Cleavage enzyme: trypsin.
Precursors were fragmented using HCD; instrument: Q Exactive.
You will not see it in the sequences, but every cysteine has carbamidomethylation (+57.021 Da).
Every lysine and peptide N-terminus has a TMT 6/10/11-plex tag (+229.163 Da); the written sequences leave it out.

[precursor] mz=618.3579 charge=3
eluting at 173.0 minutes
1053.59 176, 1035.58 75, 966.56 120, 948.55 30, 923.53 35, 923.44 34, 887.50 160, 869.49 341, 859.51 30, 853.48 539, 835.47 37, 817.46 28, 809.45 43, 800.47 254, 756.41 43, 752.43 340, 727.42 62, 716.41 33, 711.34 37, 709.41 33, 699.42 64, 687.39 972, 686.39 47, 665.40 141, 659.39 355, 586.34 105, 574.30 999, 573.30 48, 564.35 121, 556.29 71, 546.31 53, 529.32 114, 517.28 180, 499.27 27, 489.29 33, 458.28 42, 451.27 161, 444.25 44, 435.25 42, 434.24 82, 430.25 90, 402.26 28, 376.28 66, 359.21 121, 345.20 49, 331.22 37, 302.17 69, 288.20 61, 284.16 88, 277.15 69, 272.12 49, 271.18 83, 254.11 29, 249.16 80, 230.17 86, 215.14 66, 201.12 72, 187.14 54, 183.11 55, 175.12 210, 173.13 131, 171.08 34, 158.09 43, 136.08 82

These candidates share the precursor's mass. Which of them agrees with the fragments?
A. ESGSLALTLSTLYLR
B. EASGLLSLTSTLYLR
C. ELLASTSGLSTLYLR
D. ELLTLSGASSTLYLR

Candidate B. Matched b and y fragment ions: 9 for A, 16 for B, 7 for C and 7 for D.

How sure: near certain
Fragment ions: {"136.08": "imm. Y", "158.09": "y1-NH3+", "173.13": "LS-CO internal", "175.12": "y1+", "183.11": "LS-H2O internal", "187.14": "LT-CO internal", "201.12": "LS internal", "215.14": "LT internal", "230.17": "cleaved tag", "249.16": "LY-CO internal", "271.18": "y2-NH3+", "277.15": "LY internal", "284.16": "SLT-H2O internal", "288.20": "y2+", "302.17": "SLT internal", "331.22": "a1+", "359.21": "b1+", "402.26": "a2+", "430.25": "b2+", "434.24": "y3-NH3+", "451.27": "y3+", "489.29": "a3+", "499.27": "b3-H2O+", "517.28": "b3+", "546.31": "a4+", "556.29": "b4-H2O+", "564.35": "y4+", "574.30": "b4+", "659.39": "a5+", "665.40": "y5+", "687.39": "b5+", "752.43": "y6+", "800.47": "b6+", "835.47": "y7-H2O+", "853.48": "y7+", "859.51": "a7+", "869.49": "b7-H2O+", "887.50": "b7+", "948.55": "y8-H2O+", "966.56": "y8+", "1035.58": "y9-H2O+", "1053.59": "y9+"}